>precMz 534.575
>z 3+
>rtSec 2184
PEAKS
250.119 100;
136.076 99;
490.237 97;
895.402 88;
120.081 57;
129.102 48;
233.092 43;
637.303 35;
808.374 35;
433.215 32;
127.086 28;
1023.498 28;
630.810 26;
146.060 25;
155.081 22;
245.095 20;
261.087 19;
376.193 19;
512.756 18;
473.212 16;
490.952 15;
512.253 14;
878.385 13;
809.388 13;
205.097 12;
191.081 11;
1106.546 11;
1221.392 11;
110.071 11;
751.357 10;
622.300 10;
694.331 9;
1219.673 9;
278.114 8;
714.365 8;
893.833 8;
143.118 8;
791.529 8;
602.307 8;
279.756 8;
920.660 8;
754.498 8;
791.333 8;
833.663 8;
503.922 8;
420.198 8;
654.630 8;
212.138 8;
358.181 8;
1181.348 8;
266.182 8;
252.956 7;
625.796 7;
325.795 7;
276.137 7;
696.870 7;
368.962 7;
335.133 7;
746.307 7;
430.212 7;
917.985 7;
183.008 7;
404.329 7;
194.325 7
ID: NYGPM[+15.9949]KSGNFGGSRN [very strong]
Modifications: oxidation on M5 | Cleavages seen: 10 of 14 | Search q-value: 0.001 | Source protein: Heterogeneous nuclear ribonucleoproteins A2/B1 (HNRNPA2B1, P22626) | Location: 312-326 | Residues whose order the peaks leave open: N1-Y2, P4-M5, S13-N15
Annotation: {"Imm-F": 120.081, "int(GP-CO)": 127.086, "Imm-Y": 136.076, "int(GP)": 155.081, "int(FG)": 205.097, "int(PM[+15.9949])": 245.095, "a(2)": 250.119, "b(2)-NH3": 261.087, "int(M[+15.9949]K)": 276.137, "b(2)": 278.114, "b(3)": 335.133, "y(3)-H2O": 358.181, "y(3)": 376.193, "int(GPM[+15.9949]K)": 430.212, "y(4)": 433.215, "y(5)-NH3": 473.212, "y(5)": 490.237, "y(10)^2": 512.253, "y(10)^2 13C": 512.756, "y(6)": 637.303, "y(7)": 751.357, "y(8)-NH3": 791.333, "y(8)": 808.374, "y(9)-NH3": 878.385, "y(9)": 895.402, "y(10)": 1023.498}

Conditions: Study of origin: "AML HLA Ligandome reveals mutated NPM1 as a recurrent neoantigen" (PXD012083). Source organism: Homo sapiens. Experimental condition: material: peripheral blood mononuclear cells; clinical group: acute myeloid leukemia; extract: HLA-bound peptides (immunoprecipitation). Enzyme field: none; sample not digested. Fragmentation mode: HCD.